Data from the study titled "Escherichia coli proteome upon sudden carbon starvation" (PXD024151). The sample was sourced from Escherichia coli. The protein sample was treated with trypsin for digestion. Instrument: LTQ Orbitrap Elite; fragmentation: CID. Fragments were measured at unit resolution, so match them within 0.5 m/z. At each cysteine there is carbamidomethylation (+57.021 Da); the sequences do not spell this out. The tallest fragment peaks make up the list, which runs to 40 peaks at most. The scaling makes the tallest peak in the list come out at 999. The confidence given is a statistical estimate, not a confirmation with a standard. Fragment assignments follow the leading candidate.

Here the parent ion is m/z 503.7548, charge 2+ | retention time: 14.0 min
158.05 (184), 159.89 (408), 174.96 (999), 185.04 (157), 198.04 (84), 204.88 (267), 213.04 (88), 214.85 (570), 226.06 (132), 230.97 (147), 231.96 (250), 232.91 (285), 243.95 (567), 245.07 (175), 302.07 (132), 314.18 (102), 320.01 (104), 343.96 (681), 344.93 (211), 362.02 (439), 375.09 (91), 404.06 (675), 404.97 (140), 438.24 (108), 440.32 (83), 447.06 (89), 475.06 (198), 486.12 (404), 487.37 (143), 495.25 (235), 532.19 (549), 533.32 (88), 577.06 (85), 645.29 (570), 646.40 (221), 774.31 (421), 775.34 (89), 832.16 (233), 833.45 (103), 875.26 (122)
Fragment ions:
174.96	y1 +R
404.06	y3 +ND
532.19	y4 +K
645.29	y5 +L
774.31	y6 +E
875.26	y7 +T
438.24	y7 2+
232.91	b2 +MT
362.02	b3 +E
475.06	b4 +L
302.07	b5 2+ +K
832.16	b7 +ND
158.05	y1-NH3
343.96	b3-H2O
404.97	y3 13C
533.32	y4 13C
646.40	y5 13C
775.34	y6 13C
Proposed sequence: MTELKNDR, secure, 99%
Theoretical neutral mass: 1005.4913 Da; Explained intensity: 58%; Bonds covered: 6 of 7; Source protein: Uroporphyrinogen decarboxylase (hemE, Q8X6X5); Organism: Escherichia coli; Observed mass: 1005.495 Da; Residues whose order the peaks leave open: N6-D7